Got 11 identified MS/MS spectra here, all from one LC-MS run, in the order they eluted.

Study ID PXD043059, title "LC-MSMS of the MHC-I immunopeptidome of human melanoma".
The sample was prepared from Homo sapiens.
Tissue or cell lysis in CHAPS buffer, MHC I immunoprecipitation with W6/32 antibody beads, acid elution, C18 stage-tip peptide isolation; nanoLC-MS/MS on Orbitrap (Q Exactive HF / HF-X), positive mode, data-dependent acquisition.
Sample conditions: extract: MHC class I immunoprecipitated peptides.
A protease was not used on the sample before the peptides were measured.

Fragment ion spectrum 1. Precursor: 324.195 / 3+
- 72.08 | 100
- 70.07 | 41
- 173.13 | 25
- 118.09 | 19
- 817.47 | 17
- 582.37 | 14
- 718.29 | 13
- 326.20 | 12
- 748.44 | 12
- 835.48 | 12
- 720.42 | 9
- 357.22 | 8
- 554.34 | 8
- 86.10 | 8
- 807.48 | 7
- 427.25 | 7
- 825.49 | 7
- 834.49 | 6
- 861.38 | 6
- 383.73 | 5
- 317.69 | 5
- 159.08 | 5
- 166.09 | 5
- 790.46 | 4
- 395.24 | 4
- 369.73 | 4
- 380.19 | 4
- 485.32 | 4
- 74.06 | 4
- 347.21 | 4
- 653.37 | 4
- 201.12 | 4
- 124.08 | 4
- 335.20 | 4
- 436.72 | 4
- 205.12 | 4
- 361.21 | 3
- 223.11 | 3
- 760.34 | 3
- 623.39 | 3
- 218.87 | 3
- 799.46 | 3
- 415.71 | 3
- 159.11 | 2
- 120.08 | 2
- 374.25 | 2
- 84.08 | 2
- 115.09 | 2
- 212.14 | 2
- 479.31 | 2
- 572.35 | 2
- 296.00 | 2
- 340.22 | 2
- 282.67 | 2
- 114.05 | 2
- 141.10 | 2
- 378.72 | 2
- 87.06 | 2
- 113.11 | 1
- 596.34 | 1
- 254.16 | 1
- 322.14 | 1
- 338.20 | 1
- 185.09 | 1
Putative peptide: SIRKPPSSV, 0.99
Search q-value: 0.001; From protein: GAS2-like protein 3 (GAS2L3, Q86XJ1); Precursor neutral mass: 969.563 Da; Residues the ladder does not order: S1-I2
Identified fragments:
ion	m/z
V immonium	72.08
P immonium	70.07
a2	173.13
y1	118.09
b5	582.37
b7-H2O	748.44
b8-H2O	835.48
b3	357.22
L/I immonium	86.10
b8++	427.25
b7++	383.73
b4	485.32
b2	201.12
y2	205.12
K-NH3 immonium	84.08
RKPP internal	479.31
b6++	340.22
y6-H2O	596.34
PS internal	185.09

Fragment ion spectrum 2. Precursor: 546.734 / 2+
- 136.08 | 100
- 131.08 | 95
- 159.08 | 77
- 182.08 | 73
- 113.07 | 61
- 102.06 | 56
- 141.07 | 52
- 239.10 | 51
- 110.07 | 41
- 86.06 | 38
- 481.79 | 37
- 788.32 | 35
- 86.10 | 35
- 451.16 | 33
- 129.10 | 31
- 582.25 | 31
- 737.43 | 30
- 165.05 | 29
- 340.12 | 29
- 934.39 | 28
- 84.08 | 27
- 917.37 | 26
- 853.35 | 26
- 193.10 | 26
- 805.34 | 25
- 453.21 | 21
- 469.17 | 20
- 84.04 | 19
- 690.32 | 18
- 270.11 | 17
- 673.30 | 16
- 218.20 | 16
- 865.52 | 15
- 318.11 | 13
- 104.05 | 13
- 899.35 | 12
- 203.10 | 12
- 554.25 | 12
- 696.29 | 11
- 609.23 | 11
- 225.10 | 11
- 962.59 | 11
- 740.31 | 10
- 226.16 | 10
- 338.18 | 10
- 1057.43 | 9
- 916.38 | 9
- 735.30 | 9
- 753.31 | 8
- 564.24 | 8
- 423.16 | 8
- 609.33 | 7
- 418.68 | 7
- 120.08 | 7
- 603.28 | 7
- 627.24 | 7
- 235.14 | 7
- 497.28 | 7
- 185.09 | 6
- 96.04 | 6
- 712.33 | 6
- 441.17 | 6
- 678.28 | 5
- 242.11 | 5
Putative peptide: GTEDSHLNGY, 0.99
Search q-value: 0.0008; From protein: Zinc finger protein basonuclin-2 (BNC2, Q6ZN30); Precursor neutral mass: 1091.453 Da; Residues the ladder does not order: G1-T2
Identified fragments:
ion	m/z
Y immonium	136.08
a2	131.08
b2	159.08
y1	182.08
E immonium	102.06
b2-H2O	141.07
y2	239.10
H immonium	110.07
y7-NH3	788.32
L/I immonium	86.10
DSH internal	340.12
y8	934.39
y8-NH3	917.37
y7	805.34
DSHL internal	453.21
EDSH internal	469.17
E-H2O immonium	84.04
y6	690.32
b3-H2O	270.11
y6-NH3	673.30
b6-H2O	609.23
SH internal	225.10
b7	740.31
SHL internal	338.18
y8-H2O	916.38
b8-H2O++	418.68
y5	603.28
b6	627.24

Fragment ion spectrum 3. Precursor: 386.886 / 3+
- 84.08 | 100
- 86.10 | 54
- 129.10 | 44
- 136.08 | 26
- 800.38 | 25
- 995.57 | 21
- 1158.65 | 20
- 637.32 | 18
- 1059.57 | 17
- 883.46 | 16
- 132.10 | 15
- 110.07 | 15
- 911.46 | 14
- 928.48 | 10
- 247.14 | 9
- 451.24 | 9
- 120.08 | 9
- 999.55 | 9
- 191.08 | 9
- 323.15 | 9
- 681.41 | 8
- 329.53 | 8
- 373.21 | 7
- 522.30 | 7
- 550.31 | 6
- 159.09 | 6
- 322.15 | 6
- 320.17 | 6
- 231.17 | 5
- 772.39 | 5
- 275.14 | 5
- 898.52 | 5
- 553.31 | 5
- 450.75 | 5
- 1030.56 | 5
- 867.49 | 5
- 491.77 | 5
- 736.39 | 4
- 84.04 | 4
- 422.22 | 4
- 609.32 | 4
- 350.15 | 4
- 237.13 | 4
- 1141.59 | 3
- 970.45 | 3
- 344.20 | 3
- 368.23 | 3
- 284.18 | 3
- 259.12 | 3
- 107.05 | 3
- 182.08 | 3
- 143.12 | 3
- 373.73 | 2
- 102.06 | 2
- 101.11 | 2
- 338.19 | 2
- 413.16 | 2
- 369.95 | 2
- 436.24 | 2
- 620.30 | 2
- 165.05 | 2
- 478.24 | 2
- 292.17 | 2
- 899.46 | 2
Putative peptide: KYWKGQHVI, 0.99
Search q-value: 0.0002; From protein: Histone acetyltransferase KAT8 (KAT8, Q9H7Z6); Precursor neutral mass: 1157.636 Da; Residues the ladder does not order: G5-Q6
Identified fragments:
ion	m/z
K-NH3 immonium	84.08
L/I immonium	86.10
Y immonium	136.08
y1	132.10
H immonium	110.07
b7-NH3	911.46
b7	928.48
KGQH internal	451.24
GQH internal	323.15
y6	681.41
W immonium	159.09
y2	231.17
b2-NH3	275.14
y5	553.31
y8	1030.56
y7	867.49
Q-NH3 immonium	84.04
GQHV internal	422.22
y3	368.23
a1	101.11
b3	478.24
b2	292.17

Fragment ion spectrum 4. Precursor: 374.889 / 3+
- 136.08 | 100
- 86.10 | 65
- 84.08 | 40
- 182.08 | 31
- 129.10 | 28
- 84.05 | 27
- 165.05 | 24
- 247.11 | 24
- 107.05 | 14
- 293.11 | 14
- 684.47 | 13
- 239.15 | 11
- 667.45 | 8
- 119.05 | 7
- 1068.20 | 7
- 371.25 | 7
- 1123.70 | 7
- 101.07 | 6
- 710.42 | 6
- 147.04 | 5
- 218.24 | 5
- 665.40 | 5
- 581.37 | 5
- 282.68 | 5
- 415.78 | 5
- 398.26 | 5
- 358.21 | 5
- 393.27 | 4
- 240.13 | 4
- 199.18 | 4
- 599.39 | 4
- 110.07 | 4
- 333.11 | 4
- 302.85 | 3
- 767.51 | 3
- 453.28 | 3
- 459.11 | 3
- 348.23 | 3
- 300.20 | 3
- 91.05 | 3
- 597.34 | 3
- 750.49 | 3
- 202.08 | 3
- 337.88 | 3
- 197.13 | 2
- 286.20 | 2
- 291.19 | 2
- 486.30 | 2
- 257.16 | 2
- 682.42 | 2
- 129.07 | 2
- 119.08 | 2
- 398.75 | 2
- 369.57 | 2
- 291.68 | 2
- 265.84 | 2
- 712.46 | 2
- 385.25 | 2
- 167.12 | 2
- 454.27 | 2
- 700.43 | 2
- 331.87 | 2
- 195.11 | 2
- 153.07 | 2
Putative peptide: KQTKLLTQY, 0.99
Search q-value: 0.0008; Precursor neutral mass: 1121.645 Da; Residues the ladder does not order: K1-Q2, T7-Q8
Identified fragments:
ion	m/z
Y immonium	136.08
L/I immonium	86.10
K-NH3 immonium	84.08
y1	182.08
Q-NH3 immonium	84.05
y2-NH3	293.11
a6	684.47
b2-H2O	239.15
Q immonium	101.07
b5-H2O	581.37
b7-H2O++	398.26
b3	358.21
b2-NH3	240.13
b5	599.39
b6-NH3++	348.23
b5++	300.20
b5-H2O++	291.19
b4	486.30
b2	257.16
b7-NH3++	398.75
b5-NH3++	291.68
b6	712.46

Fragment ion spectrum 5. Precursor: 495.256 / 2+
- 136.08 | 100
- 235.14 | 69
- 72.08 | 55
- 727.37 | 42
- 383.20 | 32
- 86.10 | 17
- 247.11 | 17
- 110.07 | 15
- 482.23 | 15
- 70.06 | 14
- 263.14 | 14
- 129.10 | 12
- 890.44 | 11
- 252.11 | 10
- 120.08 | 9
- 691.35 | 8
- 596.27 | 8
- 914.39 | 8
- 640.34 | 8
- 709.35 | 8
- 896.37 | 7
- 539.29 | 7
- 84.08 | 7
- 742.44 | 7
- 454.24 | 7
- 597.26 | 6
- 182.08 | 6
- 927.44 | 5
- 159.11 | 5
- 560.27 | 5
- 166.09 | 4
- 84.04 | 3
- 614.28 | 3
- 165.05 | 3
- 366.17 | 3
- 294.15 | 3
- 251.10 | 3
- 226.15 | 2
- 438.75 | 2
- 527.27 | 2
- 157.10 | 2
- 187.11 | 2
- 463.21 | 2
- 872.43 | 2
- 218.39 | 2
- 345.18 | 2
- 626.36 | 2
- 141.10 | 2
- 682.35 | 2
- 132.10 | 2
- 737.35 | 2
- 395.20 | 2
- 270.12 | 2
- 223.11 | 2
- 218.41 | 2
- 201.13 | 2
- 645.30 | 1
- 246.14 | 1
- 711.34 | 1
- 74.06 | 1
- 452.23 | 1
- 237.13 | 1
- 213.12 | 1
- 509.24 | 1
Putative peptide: VYSTGVHNI, 0.99
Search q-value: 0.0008; From protein: Coiled-coil and C2 domain-containing protein 2A (CC2D2A, Q9P2K1); Precursor neutral mass: 988.497 Da; Residues the ladder does not order: G5-V6
Identified fragments:
ion	m/z
Y immonium	136.08
a2	235.14
V immonium	72.08
y7	727.37
y3	383.20
L/I immonium	86.10
H immonium	110.07
b2	263.14
GV-CO internal	129.10
y8	890.44
HN internal	252.11
y6	640.34
y5	539.29
GVH internal	294.15
YS internal	251.10
GV internal	157.10
y8-H2O	872.43
STGV internal	345.18
y1	132.10
TGVH internal	395.20
YS-CO internal	223.11
y2	246.14
T immonium	74.06
VH internal	237.13

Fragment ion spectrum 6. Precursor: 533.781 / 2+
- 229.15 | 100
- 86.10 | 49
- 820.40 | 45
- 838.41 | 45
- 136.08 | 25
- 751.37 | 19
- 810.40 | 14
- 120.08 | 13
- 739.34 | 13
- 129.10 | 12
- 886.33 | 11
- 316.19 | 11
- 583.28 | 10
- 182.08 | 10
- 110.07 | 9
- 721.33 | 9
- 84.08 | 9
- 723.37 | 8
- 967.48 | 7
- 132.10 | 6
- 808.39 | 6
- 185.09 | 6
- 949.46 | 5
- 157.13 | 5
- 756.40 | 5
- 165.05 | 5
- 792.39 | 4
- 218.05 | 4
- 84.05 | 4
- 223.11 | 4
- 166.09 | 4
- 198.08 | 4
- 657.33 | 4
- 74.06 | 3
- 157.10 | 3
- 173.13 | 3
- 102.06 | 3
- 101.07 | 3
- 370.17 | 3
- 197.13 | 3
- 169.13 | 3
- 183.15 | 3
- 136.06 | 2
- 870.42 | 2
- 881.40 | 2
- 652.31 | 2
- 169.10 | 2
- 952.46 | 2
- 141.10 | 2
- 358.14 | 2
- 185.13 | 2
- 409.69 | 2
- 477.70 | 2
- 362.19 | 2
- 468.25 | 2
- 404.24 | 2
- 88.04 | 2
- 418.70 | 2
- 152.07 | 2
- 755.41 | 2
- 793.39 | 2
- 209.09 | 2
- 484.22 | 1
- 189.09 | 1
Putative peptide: VPDRDPASPL, 0.99
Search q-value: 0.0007; From protein: Transmembrane glycoprotein NMB (GPNMB, Q14956); Precursor neutral mass: 1065.547 Da; Residues the ladder does not order: P6-A7
Identified fragments:
ion	m/z
y2	229.15
L/I immonium	86.10
b8-H2O	820.40
b8	838.41
b7	751.37
y3	316.19
b5	583.28
a7	723.37
y9	967.48
y1	132.10
SP internal	185.09
y9-H2O	949.46
SP-CO internal	157.10
b2	197.13
a2	169.13
y8	870.42
PDRDPA internal	652.31
PA internal	169.10
PA-CO internal	141.10
b4	468.25
D immonium	88.04
y7	755.41

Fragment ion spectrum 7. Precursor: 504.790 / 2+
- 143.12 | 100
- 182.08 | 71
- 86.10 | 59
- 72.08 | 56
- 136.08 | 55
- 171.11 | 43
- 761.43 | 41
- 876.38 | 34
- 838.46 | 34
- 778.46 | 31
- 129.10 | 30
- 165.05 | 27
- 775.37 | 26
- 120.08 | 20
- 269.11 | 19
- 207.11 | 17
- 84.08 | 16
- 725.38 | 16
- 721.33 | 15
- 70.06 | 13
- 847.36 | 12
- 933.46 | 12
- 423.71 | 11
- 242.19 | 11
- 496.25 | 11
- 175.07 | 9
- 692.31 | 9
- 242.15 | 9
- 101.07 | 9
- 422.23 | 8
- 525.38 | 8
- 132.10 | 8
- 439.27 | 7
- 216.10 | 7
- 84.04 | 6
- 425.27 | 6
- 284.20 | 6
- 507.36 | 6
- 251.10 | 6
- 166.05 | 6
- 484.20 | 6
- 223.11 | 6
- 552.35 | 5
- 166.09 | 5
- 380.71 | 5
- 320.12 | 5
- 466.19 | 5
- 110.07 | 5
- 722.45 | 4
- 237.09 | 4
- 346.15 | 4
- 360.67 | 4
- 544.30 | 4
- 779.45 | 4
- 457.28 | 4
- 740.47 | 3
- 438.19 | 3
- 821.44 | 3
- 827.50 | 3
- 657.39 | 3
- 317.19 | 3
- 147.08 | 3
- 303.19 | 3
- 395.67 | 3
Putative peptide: AVIKIQSSY, 0.99
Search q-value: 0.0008; From protein: Abnormal spindle-like microcephaly-associated protein (ASPM, Q8IZT6); Precursor neutral mass: 1007.565 Da; Residues the ladder does not order: A1-V2, K4-I5, Q6-S7
Identified fragments:
ion	m/z
a2	143.12
y1	182.08
L/I immonium	86.10
V immonium	72.08
Y immonium	136.08
b2	171.11
y7	838.46
y2	269.11
K-NH3 immonium	84.08
y6	725.38
IK internal	242.19
SS internal	175.07
IQ internal	242.15
Q immonium	101.07
b5	525.38
QS internal	216.10
Q-NH3 immonium	84.04
b3	284.20
b5-H2O	507.36
y2-H2O	251.10
y4	484.20
y4-H2O	466.19
b7-H2O	722.45
KIQS internal	457.28
b7	740.47
y7-NH3	821.44
b8	827.50
SS-CO internal	147.08

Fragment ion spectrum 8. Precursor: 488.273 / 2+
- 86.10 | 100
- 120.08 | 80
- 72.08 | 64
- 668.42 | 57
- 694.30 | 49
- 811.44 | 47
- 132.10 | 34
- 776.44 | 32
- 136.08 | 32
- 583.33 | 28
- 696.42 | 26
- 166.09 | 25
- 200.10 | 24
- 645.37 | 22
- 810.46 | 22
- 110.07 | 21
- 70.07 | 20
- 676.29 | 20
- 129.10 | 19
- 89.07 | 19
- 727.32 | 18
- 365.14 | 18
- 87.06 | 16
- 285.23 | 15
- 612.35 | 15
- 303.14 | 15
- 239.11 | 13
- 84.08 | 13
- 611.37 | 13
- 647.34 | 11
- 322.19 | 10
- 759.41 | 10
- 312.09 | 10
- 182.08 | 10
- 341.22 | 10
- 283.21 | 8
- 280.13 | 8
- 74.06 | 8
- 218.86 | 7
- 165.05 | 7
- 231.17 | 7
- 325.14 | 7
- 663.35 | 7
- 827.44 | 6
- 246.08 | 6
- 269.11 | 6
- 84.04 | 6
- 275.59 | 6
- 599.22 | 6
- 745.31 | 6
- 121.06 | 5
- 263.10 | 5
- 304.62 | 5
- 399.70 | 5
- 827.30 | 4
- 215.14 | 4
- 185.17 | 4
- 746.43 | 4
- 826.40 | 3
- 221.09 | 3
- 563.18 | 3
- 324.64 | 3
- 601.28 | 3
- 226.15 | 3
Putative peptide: AQLRNINF, 0.99
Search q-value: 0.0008; From protein: Centrosomal protein of 78 kDa (CEP78, Q5JTW2); Precursor neutral mass: 974.531 Da; Residues the ladder does not order: A1-Q2, R4-N5
Identified fragments:
ion	m/z
L/I immonium	86.10
F immonium	120.08
a6	668.42
y6	776.44
b5	583.33
b6	696.42
y1	166.09
b2	200.10
b7	810.46
N immonium	87.06
y6-NH3	759.41
y2	280.13
y5	663.35
Q-NH3 immonium	84.04
y2-NH3	263.10

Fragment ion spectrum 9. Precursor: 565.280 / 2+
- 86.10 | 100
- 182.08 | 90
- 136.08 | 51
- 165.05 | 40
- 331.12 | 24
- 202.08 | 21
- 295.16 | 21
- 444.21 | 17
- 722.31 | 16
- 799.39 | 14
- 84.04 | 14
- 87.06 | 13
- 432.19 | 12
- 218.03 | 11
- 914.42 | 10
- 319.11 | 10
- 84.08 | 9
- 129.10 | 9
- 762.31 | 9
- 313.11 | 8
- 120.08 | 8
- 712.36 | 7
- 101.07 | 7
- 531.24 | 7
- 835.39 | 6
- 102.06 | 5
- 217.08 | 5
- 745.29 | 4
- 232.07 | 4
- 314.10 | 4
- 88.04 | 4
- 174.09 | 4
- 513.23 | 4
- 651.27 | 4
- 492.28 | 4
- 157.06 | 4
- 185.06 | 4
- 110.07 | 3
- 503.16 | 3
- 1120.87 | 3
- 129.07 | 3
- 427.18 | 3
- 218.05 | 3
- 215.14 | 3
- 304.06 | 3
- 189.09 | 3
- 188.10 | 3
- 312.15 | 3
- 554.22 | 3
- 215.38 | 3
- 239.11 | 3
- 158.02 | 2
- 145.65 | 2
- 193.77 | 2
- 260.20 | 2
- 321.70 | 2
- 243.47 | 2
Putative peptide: HTAEDPALLY, 0.99
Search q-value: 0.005; From protein: Protein O-linked-mannose beta-1,2-N-acetylglucosaminyltransferase 1 (POMGNT1, Q8WZA1); Precursor neutral mass: 1128.545 Da; Residues the ladder does not order: H1-T2, A3-D5
Identified fragments:
ion	m/z
L/I immonium	86.10
y1	182.08
Y immonium	136.08
y2	295.16
b7	722.31
E-H2O immonium	84.04
b8	835.39
E immonium	102.06
D immonium	88.04
b6	651.27
H immonium	110.07
b5	554.22
b2	239.11

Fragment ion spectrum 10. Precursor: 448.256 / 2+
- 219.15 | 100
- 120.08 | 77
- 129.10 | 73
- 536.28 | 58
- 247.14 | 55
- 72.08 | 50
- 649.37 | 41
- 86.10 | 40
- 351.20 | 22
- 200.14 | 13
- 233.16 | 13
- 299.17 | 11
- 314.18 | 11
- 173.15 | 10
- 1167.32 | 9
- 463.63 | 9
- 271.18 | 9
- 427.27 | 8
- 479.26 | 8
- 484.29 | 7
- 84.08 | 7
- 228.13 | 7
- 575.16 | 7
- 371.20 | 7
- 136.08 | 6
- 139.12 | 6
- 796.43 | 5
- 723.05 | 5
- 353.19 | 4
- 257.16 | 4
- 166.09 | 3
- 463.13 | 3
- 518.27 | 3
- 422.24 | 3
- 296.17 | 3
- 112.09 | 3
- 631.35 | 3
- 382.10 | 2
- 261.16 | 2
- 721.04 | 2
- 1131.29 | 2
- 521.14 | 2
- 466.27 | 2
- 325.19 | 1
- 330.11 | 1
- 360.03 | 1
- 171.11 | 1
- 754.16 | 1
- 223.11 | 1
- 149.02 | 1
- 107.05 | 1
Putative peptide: VFIGGAKGF, 0.99
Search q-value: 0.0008; From protein: WD repeat-containing protein 93 (WDR93, Q6P2C0); Precursor neutral mass: 894.497 Da; Residues the ladder does not order: none
Identified fragments:
ion	m/z
a2	219.15
F immonium	120.08
y6	536.28
b2	247.14
V immonium	72.08
y7	649.37
L/I immonium	86.10
y3	351.20
AK internal	200.14
FI-CO internal	233.16
IGGA internal	299.17
GGAK internal	314.18
y5	479.26
K-NH3 immonium	84.08
IGG internal	228.13
y8	796.43
GAK internal	257.16
y1	166.09
y4	422.24
FI internal	261.16
y7++	325.19
IG internal	171.11
y2	223.11

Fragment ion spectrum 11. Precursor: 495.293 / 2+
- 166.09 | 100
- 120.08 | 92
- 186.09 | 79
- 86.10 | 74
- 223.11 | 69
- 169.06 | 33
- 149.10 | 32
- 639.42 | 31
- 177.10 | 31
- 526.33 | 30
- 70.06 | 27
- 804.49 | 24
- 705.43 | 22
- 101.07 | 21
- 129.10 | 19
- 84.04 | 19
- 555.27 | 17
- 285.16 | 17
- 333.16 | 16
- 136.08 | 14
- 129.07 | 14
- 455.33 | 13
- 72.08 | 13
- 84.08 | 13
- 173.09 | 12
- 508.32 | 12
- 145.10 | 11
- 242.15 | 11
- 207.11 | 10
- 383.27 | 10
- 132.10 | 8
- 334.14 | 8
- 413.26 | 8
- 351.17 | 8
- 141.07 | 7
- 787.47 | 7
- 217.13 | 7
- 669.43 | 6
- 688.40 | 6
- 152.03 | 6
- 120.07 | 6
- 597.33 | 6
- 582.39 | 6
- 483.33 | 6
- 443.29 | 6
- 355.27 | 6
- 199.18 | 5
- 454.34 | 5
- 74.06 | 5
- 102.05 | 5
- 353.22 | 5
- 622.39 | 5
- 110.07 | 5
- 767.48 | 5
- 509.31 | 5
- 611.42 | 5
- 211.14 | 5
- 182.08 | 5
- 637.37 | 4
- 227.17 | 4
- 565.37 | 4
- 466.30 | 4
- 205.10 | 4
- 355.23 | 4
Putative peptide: GQVKLIQGF, 0.99
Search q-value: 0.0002; From protein: Protein ELYS (AHCTF1, Q8WYP5); Precursor neutral mass: 988.571 Da; Residues the ladder does not order: G1-Q2
Identified fragments:
ion	m/z
y1	166.09
F immonium	120.08
b2	186.09
L/I immonium	86.10
y2	223.11
b2-NH3	169.06
b6	639.42
b5	526.33
y7	804.49
y6	705.43
Q immonium	101.07
Q-NH3 immonium	84.04
b3	285.16
y3-H2O	333.16
V immonium	72.08
K-NH3 immonium	84.08
b5-H2O	508.32
IQ internal	242.15
y3-NH3	334.14
b4	413.26
y3	351.17
y7-NH3	787.47
y6-NH3	688.40
KLIQ internal	483.33
KLI internal	355.27
LI-CO internal	199.18
VKLI internal	454.34
y6++	353.22
b6-NH3	622.39
b7	767.48
b5-NH3	509.31
a6	611.42
LI internal	227.17
y2-H2O	205.10
LIQ internal	355.23